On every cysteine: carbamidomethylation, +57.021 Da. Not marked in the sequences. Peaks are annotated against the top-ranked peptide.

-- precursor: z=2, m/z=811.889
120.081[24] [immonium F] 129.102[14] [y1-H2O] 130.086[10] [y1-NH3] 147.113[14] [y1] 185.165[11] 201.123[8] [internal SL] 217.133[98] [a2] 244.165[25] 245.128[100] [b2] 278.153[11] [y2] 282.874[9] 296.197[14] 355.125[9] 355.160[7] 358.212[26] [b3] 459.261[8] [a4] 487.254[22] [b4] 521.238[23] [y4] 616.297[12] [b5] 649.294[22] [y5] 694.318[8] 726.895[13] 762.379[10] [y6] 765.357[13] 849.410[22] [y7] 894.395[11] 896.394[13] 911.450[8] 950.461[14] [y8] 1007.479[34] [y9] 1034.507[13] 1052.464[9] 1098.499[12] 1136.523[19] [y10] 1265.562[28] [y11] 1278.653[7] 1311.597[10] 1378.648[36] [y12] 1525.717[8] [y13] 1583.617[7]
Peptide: PFLEEGTSLQNEMK
Estimated probability: 99%
Cleavages seen: 12 of 13 | Observed mass: 1621.763 Da | Stretches of unproven order: N11-E12

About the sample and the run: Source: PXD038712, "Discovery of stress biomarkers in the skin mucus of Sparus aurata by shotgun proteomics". Material from Sparus aurata was analysed. The sample: material: skin mucus; treatment: hypoxia. The proteins underwent trypsin digestion. Spectrometer: Q Exactive.